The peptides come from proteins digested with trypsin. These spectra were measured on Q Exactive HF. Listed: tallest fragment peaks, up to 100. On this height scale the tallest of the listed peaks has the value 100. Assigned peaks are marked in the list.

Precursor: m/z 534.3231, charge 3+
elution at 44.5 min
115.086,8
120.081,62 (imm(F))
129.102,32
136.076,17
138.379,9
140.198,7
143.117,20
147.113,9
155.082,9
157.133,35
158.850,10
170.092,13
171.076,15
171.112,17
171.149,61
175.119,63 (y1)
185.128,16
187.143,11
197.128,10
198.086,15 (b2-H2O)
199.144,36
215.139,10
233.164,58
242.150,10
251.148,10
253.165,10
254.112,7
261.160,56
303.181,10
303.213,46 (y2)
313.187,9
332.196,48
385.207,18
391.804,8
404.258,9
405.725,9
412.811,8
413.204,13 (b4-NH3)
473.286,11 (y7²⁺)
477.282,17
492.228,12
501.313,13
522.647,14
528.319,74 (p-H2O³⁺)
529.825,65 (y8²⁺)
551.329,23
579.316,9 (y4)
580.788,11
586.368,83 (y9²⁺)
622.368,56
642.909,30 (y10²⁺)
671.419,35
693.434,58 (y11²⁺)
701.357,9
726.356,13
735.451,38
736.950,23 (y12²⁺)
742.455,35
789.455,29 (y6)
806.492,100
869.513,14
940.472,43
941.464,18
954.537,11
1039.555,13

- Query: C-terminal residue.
  Arginine, i.e. R.

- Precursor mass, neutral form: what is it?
  The m/z less the proton mass (1.00728), all multiplied by 3, is 1599.947 Da.

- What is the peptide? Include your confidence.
  QSTLLLRPLFEKR - very strong, 99%

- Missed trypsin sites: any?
  1, after K12.

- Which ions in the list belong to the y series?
  y1, y2, y4, y6, y7, y8, y9, y10, y11 and y12.

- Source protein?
  BSD domain-containing protein (ASPBRDRAFT_278438, A0A1L9UCQ2), residues 46 to 58.